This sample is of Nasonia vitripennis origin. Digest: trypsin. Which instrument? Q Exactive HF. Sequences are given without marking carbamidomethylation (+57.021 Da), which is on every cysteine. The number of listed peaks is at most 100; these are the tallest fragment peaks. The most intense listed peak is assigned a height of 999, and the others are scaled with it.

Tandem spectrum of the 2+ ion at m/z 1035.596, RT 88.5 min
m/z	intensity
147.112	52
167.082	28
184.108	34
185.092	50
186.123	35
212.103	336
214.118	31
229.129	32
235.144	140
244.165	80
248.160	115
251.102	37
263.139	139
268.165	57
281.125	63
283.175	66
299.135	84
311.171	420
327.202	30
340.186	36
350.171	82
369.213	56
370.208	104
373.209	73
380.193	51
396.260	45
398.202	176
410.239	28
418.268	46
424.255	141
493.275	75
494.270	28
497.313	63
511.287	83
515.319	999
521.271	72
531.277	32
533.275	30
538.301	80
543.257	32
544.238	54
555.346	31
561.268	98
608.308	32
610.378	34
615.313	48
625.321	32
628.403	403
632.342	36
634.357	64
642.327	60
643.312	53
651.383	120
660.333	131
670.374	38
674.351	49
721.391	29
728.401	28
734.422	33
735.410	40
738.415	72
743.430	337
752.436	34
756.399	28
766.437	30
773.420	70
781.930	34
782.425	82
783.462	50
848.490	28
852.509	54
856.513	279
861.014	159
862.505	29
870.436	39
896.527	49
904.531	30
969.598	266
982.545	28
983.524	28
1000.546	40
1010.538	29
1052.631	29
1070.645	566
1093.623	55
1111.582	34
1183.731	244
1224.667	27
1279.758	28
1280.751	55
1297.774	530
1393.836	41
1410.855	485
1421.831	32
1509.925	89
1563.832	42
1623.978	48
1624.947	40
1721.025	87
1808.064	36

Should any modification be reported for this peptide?
None to report.

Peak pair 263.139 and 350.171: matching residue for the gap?
The gap amounts to 87.032; the matching residue is serine (S) at residue mass 87.032.

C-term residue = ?
It is lysine (K).

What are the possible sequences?
VYSPNVLNLTLIDLPGLTK
Reliability: very strong
Lower-ranked matches: none in contention

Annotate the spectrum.
515.32 y5; 1070.65 y10; 1297.77 y12; 1410.86 y13; 311.17 internal PNV; 628.40 y6; 743.43 y7; 212.10 internal PN; 856.51 y8; 969.60 y9; 1183.73 y11; 398.20 internal SPNV; 861.01 y16(2+); 424.26 internal PNVL; 235.14 a2; 263.14 b2; 660.33 b6; 651.38 internal PNVLNL; 248.16 y2; 561.27 b5; 1509.93 y14; 1721.03 y16; 299.14 internal SPN; 350.17 b3; 538.30 internal PNVLN; 773.42 b7; 281.13 internal SPN-H2O; 497.31 y5-H2O; 642.33 b6-H2O; 268.17 internal LPG; 369.21 internal PGLT; 1280.75 y12-NH3; 544.24 b5-NH3; 852.51 y16-NH3(2+); 643.31 b6-NH3; 147.11 y1; 185.09 internal SP; 1623.98 y15; 418.27 y4; 1393.84 y13-NH3; 1000.55 b9; 870.44 b8-NH3; 251.10 internal YS; 1808.06 y17; 632.34 a6; 186.12 internal NV-CO; 184.11 internal PN-CO; 543.26 b5-H2O; 214.12 internal NV; 533.28 a5; 327.20 internal NVL; 904.53 y17(2+); 1052.63 y10-H2O; 983.52 b9-NH3; 982.55 b9-H2O; 167.08 internal SP-H2O; 1279.76 y12-H2O; 756.40 b7-NH3

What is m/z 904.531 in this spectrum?
It is y17(2+) at m/z 904.531: the last 17 residues (SPNVLNLTLIDLPGLTK), charge 2+.

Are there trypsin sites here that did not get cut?
Missed sites: 0.